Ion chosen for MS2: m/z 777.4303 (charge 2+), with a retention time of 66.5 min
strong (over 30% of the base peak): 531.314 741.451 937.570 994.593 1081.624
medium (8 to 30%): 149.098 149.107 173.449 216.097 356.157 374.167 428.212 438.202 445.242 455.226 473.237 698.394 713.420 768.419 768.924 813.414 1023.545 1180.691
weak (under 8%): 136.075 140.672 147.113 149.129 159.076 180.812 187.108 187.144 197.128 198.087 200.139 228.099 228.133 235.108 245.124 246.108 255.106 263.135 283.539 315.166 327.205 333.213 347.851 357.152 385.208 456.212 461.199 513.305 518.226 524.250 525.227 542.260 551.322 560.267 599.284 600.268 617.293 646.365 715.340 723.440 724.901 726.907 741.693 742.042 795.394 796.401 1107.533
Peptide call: TGSQVSGPVPLPTK[+58.0055]K
ID confidence: likely
Observed mass: 1552.846 Da
Peak identities: 147.11 is y1; 159.08 is b2; 187.11 is internal VS; 197.13 is internal PV; 198.09 is internal SQ-H2O; 200.14 is internal QV-CO; 216.10 is internal SQ; 228.10 is b3-H2O; 228.13 is internal QV; 246.11 is b3; 315.17 is internal SQV; 333.21 is y2; 356.16 is b4-H2O; 374.17 is b4; 385.21 is internal PTK[+58.0055]; 445.24 is a5; 455.23 is b5-H2O; 456.21 is b5-NH3; 473.24 is b5; 513.31 is y4-H2O; 531.31 is y4; 542.26 is b6-H2O; 560.27 is b6; 599.28 is b7-H2O; 600.27 is b7-NH3; 617.29 is b7; 646.37 is y12-NH3^2; 698.39 is y13^2; 723.44 is y6-H2O; 726.91 is y14^2; 741.45 is y6; 768.42 is prec-H2O^2; 768.92 is prec-NH3^2; 795.39 is b9-H2O; 813.41 is b9; 937.57 is y8; 994.59 is y9; 1023.55 is b11; 1081.62 is y10; 1180.69 is y11

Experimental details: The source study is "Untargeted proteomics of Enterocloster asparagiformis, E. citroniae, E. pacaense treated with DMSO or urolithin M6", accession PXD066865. Experimental condition: material: cell lysate; treatment: vehicle (DMSO); time: 4 h. The protease used was trypsin. Recorded on Orbitrap Fusion.